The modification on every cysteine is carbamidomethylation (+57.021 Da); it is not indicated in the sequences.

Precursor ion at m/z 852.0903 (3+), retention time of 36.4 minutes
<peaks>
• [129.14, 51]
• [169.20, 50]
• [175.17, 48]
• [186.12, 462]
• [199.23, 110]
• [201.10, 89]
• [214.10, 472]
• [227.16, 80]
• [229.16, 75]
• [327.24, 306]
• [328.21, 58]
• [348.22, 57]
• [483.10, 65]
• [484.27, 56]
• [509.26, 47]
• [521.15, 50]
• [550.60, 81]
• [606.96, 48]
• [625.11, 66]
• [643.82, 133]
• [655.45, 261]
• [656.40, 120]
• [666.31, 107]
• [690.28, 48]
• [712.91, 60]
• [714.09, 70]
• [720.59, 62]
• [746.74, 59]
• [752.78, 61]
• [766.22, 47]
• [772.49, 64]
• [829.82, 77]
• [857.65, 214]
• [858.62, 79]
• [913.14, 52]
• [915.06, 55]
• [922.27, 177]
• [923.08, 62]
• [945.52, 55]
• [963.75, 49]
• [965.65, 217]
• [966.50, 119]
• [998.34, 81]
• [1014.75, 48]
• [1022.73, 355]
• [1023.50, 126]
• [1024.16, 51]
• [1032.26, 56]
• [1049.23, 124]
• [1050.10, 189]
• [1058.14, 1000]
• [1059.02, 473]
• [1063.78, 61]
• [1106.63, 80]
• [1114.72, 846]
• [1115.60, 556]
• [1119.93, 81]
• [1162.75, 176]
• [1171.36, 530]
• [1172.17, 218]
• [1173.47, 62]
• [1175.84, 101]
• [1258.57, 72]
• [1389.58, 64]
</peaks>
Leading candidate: NVIIANSEGIQEADRSSDGFYIR
Confidence in the match: very high, 99%
Mods: none
Error: +1.2 ppm
Intensity explained: 55%
Bond coverage: 10 of 22
Neutral mass: 2553.249 Da
Stretches of unproven order: N1-V2, E8-I10, Q11-E12, A13-D18, G19-I22
Marked peaks: 175.17 = y1; 186.12 = a2; 214.10 = b2; 327.24 = b3; 643.82 = y11^2; 655.45 = y5; 656.40 = y5 iso1; 772.49 = y13^2; 857.65 = y15^2 or y7; 913.14 = y16-H2O^2; 922.27 = y16^2; 965.65 = y17^2; 1022.73 = y18^2; 1049.23 = y19-H2O^2; 1058.14 = y19^2; 1114.72 = y20^2; 1171.36 = y21^2

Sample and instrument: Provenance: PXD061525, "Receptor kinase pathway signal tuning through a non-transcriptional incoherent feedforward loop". In terms of species, the sample is from Arabidopsis thaliana. The peptides come from proteins digested with trypsin. Instrument | Orbitrap Fusion. Fragment m/z values are accurate only to about 0.5.